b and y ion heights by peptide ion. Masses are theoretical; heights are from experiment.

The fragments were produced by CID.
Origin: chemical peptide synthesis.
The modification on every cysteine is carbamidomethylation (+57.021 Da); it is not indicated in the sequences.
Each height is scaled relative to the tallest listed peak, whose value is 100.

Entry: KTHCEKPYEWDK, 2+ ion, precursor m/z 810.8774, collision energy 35
(230.150 1) b_2;
(262.140 3) y_2;
(367.209 3) b_3;
(419.193 1) y_6++;
(441.219 1) b_7++;
(448.219 16) y_3;
(483.240 1) y_7++;
(522.750 1) b_8++;
(527.240 3) b_4;
(577.262 7) y_4;
(587.271 4) b_9++;
(627.777 5) y_9++;
(656.282 14) b_5;
(680.311 12) b_10++;
(696.306 57) y_10++;
(737.825 100) b_11++;
(740.325 2) y_5;
(746.830 81) y_11++;
(784.377 30) b_6;
(837.378 37) y_6;
(881.430 1) b_7;
(965.473 14) y_7;
(1044.493 6) b_8;
(1094.515 9) y_8;
(1173.536 19) b_9;
(1254.546 18) y_9;
(1359.615 7) b_10;
(1391.605 8) y_10;
(1474.642 4) b_11;
(1492.653 3) y_11

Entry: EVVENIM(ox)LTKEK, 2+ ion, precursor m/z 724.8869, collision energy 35
(229.118 6) b_2;
(276.155 14) y_2;
(328.187 3) b_3;
(383.212 2) y_6++;
(404.250 11) y_3;
(439.754 4) y_7++;
(457.229 5) b_4;
(496.776 11) y_8++;
(505.298 14) y_4;
(561.297 25) y_9++;
(571.272 7) b_5;
(587.313 2) b_10++;
(610.831 72) y_10++;
(618.382 25) y_5;
(660.366 33) y_11++;
(684.356 100) b_6;
(765.417 21) y_6;
(831.392 20) b_7;
(878.502 16) y_7;
(944.476 4) b_8;
(992.544 39) y_8;
(1045.523 6) b_9;
(1121.587 24) y_9;
(1173.618 12) b_10;
(1220.656 12) y_10;
(1302.661 16) b_11;
(1319.724 5) y_11

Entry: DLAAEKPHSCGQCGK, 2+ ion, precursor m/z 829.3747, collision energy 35
(300.155 12) b_3;
(363.195 3) b_7++;
(364.165 9) y_3;
(371.193 8) b_4;
(475.241 2) b_9++;
(500.235 11) b_5;
(515.713 6) y_9++;
(549.245 6) y_5;
(555.256 3) b_10++;
(579.761 5) y_10++;
(628.330 9) b_6;
(644.282 8) y_11++;
(709.276 22) y_6;
(715.319 14) y_13++;
(727.811 7) b_13++;
(771.861 34) y_14++;
(796.308 33) y_7;
(862.442 12) b_8;
(933.367 9) y_8;
(949.474 5) b_9;
(1030.419 100) y_9;
(1109.504 4) b_10;
(1158.514 12) y_10;
(1166.526 4) b_11;
(1287.557 7) y_11;
(1294.584 7) b_12;
(1358.594 2) y_12;
(1429.631 6) y_13;
(1511.637 1) b_14

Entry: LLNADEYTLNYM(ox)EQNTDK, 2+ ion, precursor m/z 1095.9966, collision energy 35
(341.218 1) b_3;
(363.187 3) y_3;
(412.255 3) b_4;
(477.230 10) y_4;
(527.282 8) b_5;
(605.289 8) y_5;
(636.282 1) y_10++;
(656.325 7) b_6;
(734.332 22) y_6;
(768.338 1) y_12++;
(819.388 12) b_7;
(832.859 1) y_13++;
(881.367 33) y_7;
(890.373 1) y_14++;
(920.436 15) b_8;
(925.891 1) y_15++;
(982.913 14) y_16++;
(1033.520 25) b_9;
(1044.430 44) y_8;
(1147.563 9) b_10;
(1158.473 100) y_9;
(1271.557 40) y_10;
(1310.626 13) b_11;
(1372.605 54) y_11;
(1457.662 5) b_12;
(1535.668 23) y_12;
(1586.704 4) b_13;
(1664.711 9) y_13;
(1714.763 4) b_14;
(1779.738 6) y_14;
(1828.806 3) b_15;
(1850.775 2) y_15;
(1929.854 1) b_16;
(1964.818 1) y_16